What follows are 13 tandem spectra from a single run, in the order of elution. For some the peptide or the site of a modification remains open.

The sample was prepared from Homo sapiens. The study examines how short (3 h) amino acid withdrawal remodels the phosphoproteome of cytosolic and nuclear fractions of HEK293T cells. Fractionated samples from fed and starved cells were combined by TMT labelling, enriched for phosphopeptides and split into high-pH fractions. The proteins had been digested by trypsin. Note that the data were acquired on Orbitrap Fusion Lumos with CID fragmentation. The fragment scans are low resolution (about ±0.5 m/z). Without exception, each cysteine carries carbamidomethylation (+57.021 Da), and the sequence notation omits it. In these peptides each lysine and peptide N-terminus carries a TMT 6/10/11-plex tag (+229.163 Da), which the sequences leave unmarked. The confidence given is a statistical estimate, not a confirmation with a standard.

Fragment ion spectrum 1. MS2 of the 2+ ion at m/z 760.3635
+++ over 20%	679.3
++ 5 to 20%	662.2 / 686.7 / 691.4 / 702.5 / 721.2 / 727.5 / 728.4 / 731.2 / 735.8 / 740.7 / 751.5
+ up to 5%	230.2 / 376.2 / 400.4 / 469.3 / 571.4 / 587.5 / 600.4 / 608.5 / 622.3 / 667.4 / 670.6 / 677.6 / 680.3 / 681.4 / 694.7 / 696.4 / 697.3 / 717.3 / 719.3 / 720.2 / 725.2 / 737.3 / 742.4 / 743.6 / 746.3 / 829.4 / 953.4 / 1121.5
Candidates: {"AVS[+79.9663]M[+15.9949]DNSNK": "90%"}
PTMs: phosphorylation on S3 and oxidation on M4 | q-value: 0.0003 | Organism: Homo sapiens | Measured neutral mass: 1518.712 Da
What each peak is:
* 376.2 = y(1)
* 691.4 = y(4)
* 953.4 = y(6)
* 400.4 = b(2)
* 829.4 = b(5)
* 1121.5 = y(8)-H3PO4
* 469.3 = b(3)-H3PO4
* 696.4 = b(4)-H2O
* 731.2 = b(5)-H3PO4
* 751.5 = precursor-H2O++
* 697.3 = b(4)-H2O isotope

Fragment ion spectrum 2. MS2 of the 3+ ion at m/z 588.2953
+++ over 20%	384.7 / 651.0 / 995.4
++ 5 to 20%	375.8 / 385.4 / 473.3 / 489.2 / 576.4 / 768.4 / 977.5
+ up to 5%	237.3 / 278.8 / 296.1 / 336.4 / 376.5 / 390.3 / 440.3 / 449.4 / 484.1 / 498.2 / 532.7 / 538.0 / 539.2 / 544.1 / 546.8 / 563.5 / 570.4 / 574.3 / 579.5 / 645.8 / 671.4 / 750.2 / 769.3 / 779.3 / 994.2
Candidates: {"GNS[+79.9663]PNSEPPTPK": "95%"}
PTMs: phosphorylation on S3 | Organism: Homo sapiens | Measured neutral mass: 1761.864 Da
What each peak is:
* 473.3 = y(2)
* 671.4 = y(4)
* 779.3 = b(5)
* 995.4 = b(7)
* 375.8 = y(5)-H2O++
* 489.2 = b(7)-H2O++
* 384.7 = b(6)-H3PO4++ or y(5)++

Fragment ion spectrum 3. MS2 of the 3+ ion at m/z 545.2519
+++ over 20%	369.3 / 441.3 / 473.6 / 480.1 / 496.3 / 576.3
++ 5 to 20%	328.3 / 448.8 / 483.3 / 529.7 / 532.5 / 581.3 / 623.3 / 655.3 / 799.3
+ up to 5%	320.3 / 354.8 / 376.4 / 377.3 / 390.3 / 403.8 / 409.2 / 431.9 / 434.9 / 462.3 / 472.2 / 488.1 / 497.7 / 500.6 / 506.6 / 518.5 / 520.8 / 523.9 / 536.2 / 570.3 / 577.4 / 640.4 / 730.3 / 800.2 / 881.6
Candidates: {"MSQPGS[+79.9663]PS[+79.9663]PK": "99%"}
PTMs: phosphorylation on S6 and phosphorylation on S8 | Organism: Homo sapiens | Measured neutral mass: 1632.734 Da
What each peak is:
* 376.4 = y(1)
* 473.6 = y(2)
* 640.4 = y(3)
* 369.3 = y(4)++
* 529.7 = y(7)++
* 576.3 = b(3)
* 623.3 = y(3)-NH3
* 320.3 = y(4)-H3PO4++
* 403.8 = y(5)-H3PO4++
* 655.3 = b(4)-H2O
* 448.8 = b(7)-H3PO4++
* 532.5 = b(8)-H3PO4++
* 577.4 = b(3) isotope

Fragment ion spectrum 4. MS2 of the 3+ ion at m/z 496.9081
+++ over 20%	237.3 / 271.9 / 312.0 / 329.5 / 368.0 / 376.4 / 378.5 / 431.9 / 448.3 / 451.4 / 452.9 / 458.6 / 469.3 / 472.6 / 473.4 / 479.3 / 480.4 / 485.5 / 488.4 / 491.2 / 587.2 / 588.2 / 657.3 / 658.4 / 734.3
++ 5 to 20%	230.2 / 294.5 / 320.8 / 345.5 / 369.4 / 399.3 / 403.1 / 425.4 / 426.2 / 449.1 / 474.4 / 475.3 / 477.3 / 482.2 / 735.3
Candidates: {"DNQFDS[+79.9663]PK": "99%"}
PTMs: phosphorylation on S6 | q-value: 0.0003 | Organism: Homo sapiens | Measured neutral mass: 1487.702 Da
What each peak is:
* 376.4 = y(1)
* 237.3 = y(2)++
* 320.8 = y(3)++
* 378.5 = y(4)++
* 587.2 = b(3)
* 734.3 = b(4)
* 368.0 = b(4)++
* 425.4 = b(5)++
* 369.4 = y(4)-H2O++
* 491.2 = precursor-H2O+++
* 588.2 = b(3) isotope
* 735.3 = b(4) isotope

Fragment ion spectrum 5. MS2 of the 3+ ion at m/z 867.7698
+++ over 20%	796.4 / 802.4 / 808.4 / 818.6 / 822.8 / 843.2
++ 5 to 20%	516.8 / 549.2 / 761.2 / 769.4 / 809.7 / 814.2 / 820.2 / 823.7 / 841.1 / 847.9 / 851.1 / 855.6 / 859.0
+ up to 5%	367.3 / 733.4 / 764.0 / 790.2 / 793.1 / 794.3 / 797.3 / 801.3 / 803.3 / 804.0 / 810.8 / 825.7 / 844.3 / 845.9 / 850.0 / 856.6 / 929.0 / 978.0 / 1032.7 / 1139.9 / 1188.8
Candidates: {"SYS[+79.9663]PDGKES[+79.9663]PSDKK": "75%", "S[+79.9663]YSPDGKES[+79.9663]PSDKK": "10%"}
Positional isomers that this scan does not fully resolve.
Organism: Homo sapiens | Measured neutral mass: 2600.288 Da
What each peak is, taking the likeliest candidate:
* 733.4 = y(2)
* 367.3 = y(2)++
* 1032.7 = y(5)
* 516.8 = y(5)++
* 843.2 = y(8)++
* 978.0 = y(11)++
* 822.8 = y(9)-H3PO4++
* 929.0 = y(11)-H3PO4++
* 549.2 = b(3)-H3PO4
* 818.6 = b(6)-H3PO4

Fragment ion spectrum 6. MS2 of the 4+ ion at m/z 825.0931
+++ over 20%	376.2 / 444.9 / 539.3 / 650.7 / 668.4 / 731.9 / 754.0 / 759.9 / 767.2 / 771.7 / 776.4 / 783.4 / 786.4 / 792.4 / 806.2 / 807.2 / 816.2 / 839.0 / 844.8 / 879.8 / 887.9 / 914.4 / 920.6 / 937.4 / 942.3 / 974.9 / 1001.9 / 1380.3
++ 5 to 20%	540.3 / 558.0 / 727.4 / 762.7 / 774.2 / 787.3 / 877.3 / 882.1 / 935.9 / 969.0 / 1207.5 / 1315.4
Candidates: {"GLM[+15.9949]AGGRPEGQYS[+79.9663]EDEDT[+79.9663]DTDEYK": "30%", "GLM[+15.9949]AGGRPEGQY[+79.9663]SEDEDT[+79.9663]DTDEYK": "25%", "GLM[+15.9949]AGGRPEGQY[+79.9663]SEDEDTDT[+79.9663]DEYK": "25%", "GLM[+15.9949]AGGRPEGQYS[+79.9663]EDEDTDT[+79.9663]DEYK": "20%"}
Positional isomers that this scan does not fully resolve.
Organism: Homo sapiens | Measured neutral mass: 3296.343 Da
What each peak is, taking the likeliest candidate:
* 376.2 = y(1)
* 539.3 = y(2)
* 668.4 = y(3)
* 783.4 = y(4)
* 444.9 = b(7)++
* 558.0 = b(9)++
* 650.7 = b(11)++
* 731.9 = b(12)++
* 879.8 = b(14)++
* 937.4 = b(15)++
* 1001.9 = b(16)++
* 1207.5 = b(19)++
* 1315.4 = b(21)++
* 1380.3 = b(22)++
* 540.3 = y(2) isotope

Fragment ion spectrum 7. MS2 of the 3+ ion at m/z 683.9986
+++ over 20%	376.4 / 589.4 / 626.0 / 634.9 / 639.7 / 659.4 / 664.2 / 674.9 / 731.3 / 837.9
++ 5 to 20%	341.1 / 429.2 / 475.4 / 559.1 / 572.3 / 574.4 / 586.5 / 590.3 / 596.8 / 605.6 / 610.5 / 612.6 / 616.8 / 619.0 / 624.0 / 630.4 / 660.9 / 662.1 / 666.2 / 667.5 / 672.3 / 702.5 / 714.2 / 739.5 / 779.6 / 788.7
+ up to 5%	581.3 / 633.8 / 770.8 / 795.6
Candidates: {"SAEDYNS[+79.9663]SNALNVK": "50%", "SAEDYNSS[+79.9663]NALNVK": "35%", "another sequence or form": "15%"}
Positional isomers that this scan does not fully resolve.
Organism: Homo sapiens | Measured neutral mass: 2048.974 Da
What each peak is, taking the likeliest candidate:
* 376.4 = y(1)
* 475.4 = y(2)
* 589.4 = y(3)
* 702.5 = y(4)
* 795.6 = b(5)
* 639.7 = b(9)++
* 674.9 = b(10)++
* 731.3 = b(11)++
* 837.9 = b(13)++
* 572.3 = y(3)-NH3
* 660.9 = y(10)-H3PO4++
* 630.4 = b(9)-H2O++
* 626.0 = b(10)-H3PO4++
* 739.5 = b(12)-H3PO4++
* 788.7 = b(12)++ or b(13)-H3PO4++

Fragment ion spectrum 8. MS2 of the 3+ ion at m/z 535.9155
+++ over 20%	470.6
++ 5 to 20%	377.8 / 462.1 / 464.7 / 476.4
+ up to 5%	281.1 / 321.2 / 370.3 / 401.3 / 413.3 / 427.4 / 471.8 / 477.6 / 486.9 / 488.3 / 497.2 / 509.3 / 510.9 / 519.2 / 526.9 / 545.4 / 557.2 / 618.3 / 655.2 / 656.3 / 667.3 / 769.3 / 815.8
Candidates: {"RWS[+79.9663]IVS[+79.9663]SPER": "85%", "RWS[+79.9663]IVSS[+79.9663]PER": "10%"}
Positional isomers that this scan does not fully resolve.
PTMs: phosphorylation on S3 and phosphorylation on S6 | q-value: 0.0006 | Organism: Homo sapiens | Measured neutral mass: 1604.725 Da
What each peak is, taking the likeliest candidate:
* 488.3 = y(4)
* 655.2 = y(5)
* 476.4 = b(5)++
* 557.2 = y(5)-H3PO4
* 321.2 = b(3)-H3PO4++
* 427.4 = b(5)-H3PO4++
* 510.9 = b(6)-H3PO4++
* 667.3 = b(9)-H3PO4++

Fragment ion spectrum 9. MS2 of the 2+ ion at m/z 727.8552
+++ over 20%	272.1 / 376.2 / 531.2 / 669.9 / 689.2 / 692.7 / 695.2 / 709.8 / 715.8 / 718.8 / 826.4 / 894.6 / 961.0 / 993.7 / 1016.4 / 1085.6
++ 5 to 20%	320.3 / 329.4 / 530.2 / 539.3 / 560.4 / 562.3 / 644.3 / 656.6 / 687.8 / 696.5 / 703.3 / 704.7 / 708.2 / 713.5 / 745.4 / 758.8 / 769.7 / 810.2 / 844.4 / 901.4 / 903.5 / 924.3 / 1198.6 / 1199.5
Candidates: {"SVDISLGDS[+79.9663]PR": "99%"}
PTMs: phosphorylation on S9 | Organism: Homo sapiens | Measured neutral mass: 1453.696 Da
What each peak is:
* 272.1 = y(2)
* 924.3 = y(8)
* 531.2 = b(3)
* 644.3 = b(4)
* 844.4 = b(6)
* 901.4 = b(7)
* 1016.4 = b(8)
* 826.4 = y(8)-H3PO4
* 1085.6 = b(9)-H3PO4
* 718.8 = precursor-H2O++

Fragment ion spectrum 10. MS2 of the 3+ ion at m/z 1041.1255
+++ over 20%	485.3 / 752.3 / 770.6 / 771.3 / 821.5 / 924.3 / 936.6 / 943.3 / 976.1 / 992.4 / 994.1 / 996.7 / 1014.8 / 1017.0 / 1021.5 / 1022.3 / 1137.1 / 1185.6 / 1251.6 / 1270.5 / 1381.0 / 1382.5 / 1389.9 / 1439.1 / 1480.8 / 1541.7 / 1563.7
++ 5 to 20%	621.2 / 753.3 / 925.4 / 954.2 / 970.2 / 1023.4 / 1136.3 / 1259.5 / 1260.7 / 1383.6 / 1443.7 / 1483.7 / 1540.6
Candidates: {"SVS[+79.9663]PVQDLDDDTPPSPAHSDMPYDAR": "85%", "S[+79.9663]VSPVQDLDDDTPPSPAHSDMPYDAR": "10%"}
Positional isomers that this scan does not fully resolve.
PTMs: phosphorylation on S3 | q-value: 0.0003 | Organism: Homo sapiens | Measured neutral mass: 3120.355 Da
What each peak is, taking the likeliest candidate:
* 621.2 = y(5)
* 752.3 = y(6)
* 954.2 = y(8)
* 1259.5 = y(11)
* 1443.7 = y(13)
* 1540.6 = y(14)
* 771.3 = y(14)++
* 821.5 = y(15)++
* 936.6 = y(17)++
* 994.1 = y(18)++
* 1270.5 = y(23)++
* 1022.3 = b(7)
* 1480.8 = b(11)
* 1185.6 = b(20)++
* 1381.0 = b(23)++
* 1439.1 = b(24)++
* 485.3 = b(3)-H3PO4
* 924.3 = b(7)-H3PO4
* 1382.5 = b(11)-H3PO4
* 1483.7 = b(12)-H3PO4
* 1563.7 = b(12)-H2O
* 1389.9 = b(24)-H3PO4++
* 753.3 = y(6) isotope
* 925.4 = b(7)-H3PO4 isotope
* 1023.4 = b(7) isotope
* 1260.7 = y(11) isotope
* 1383.6 = b(11)-H3PO4 isotope

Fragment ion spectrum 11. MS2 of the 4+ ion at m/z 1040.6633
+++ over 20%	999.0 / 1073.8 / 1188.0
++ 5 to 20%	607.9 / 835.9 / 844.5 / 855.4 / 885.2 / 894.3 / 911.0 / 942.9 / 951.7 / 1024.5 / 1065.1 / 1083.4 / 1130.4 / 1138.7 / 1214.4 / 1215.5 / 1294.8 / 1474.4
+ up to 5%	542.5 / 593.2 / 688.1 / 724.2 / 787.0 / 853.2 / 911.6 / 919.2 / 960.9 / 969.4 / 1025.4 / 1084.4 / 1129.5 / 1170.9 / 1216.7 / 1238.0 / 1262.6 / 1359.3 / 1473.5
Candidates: {"FSEMMNNMGGDEDVDLPEVDGADDDSQDS[+79.9663]DDEK": "50%", "FSEMMNNMGGDEDVDLPEVDGADDDS[+79.9663]QDSDDEK": "45%"}
Positional isomers that this scan does not fully resolve.
Organism: Homo sapiens | Measured neutral mass: 4158.624 Da
What each peak is, taking the likeliest candidate:
* 853.2 = y(13)++
* 911.0 = y(14)++
* 1073.8 = y(17)++
* 1130.4 = y(18)++
* 1473.5 = y(25)++
* 593.2 = b(3)
* 724.2 = b(4)
* 855.4 = b(5)
* 969.4 = b(6)
* 1083.4 = b(7)
* 1214.4 = b(8)
* 894.3 = b(14)++
* 1024.5 = y(17)-H3PO4++
* 999.0 = b(16)-H2O++
* 607.9 = b(8)++ or y(8)-H2O++
* 1188.0 = y(19)++ or y(20)-H3PO4++
* 1084.4 = b(7) isotope

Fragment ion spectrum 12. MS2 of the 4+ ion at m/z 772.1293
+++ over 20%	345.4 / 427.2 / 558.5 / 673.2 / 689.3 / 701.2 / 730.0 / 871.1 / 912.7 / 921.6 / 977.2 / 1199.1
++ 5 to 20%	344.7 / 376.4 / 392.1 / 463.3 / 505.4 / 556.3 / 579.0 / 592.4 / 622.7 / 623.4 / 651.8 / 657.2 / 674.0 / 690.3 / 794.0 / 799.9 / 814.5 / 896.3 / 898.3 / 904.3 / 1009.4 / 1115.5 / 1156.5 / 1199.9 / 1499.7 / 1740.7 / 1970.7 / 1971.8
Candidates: {"QGSS[+79.9663]LNLFEDVQITEPEAEPESK": "50%", "QGS[+79.9663]SLNLFEDVQITEPEAEPESK": "50%"}
Positional isomers that this scan does not fully resolve.
Organism: Homo sapiens | Measured neutral mass: 3084.488 Da
What each peak is, taking the likeliest candidate:
* 376.4 = y(1)
* 463.3 = y(2)
* 592.4 = y(3)
* 689.3 = y(4)
* 345.4 = y(4)++
* 1115.5 = y(8)
* 558.5 = y(8)++
* 622.7 = y(9)++
* 673.2 = y(10)++
* 730.0 = y(11)++
* 794.0 = y(12)++
* 896.3 = b(6)
* 1009.4 = b(7)
* 505.4 = b(7)++
* 1156.5 = b(8)
* 579.0 = b(8)++
* 1499.7 = b(11)
* 814.5 = b(12)++
* 1740.7 = b(13)
* 871.1 = b(13)++
* 921.6 = b(14)++
* 1970.7 = b(15)
* 1199.1 = b(19)++
* 651.8 = b(10)-H3PO4++
* 701.2 = b(11)-H3PO4++
* 977.2 = b(15)-H2O++
* 690.3 = y(4) isotope
* 1971.8 = b(15) isotope

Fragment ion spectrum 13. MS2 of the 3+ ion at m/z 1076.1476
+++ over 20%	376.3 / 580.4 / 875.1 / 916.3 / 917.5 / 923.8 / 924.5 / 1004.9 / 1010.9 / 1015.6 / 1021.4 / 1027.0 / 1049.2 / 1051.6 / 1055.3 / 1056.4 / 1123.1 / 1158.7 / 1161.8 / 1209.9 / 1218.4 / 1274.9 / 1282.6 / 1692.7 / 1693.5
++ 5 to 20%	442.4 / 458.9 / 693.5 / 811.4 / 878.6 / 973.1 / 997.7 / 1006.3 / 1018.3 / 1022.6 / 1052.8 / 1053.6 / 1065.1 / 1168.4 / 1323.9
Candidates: {"SHELDIDENPAS[+79.9663]DFDDS[+79.9663]GSLLGFK": "45%", "SHELDIDENPAS[+79.9663]DFDDSGS[+79.9663]LLGFK": "35%", "SHELDIDENPASDFDDS[+79.9663]GS[+79.9663]LLGFK": "10%"}
Positional isomers that this scan does not fully resolve.
Organism: Homo sapiens | Measured neutral mass: 3225.421 Da
What each peak is, taking the likeliest candidate:
* 376.3 = y(1)
* 580.4 = y(3)
* 693.5 = y(4)
* 973.1 = y(15)++
* 811.4 = b(5)
* 1168.4 = b(8)
* 1282.6 = b(9)
* 997.7 = b(15)++
* 1055.3 = b(16)++
* 1323.9 = b(21)++
* 1006.3 = b(16)-H3PO4++
* 1158.7 = b(18)-H2O++
* 1161.8 = b(19)-H3PO4++
* 1218.4 = b(20)-H3PO4++
* 1274.9 = b(21)-H3PO4++
* 924.5 = b(6) or y(14)++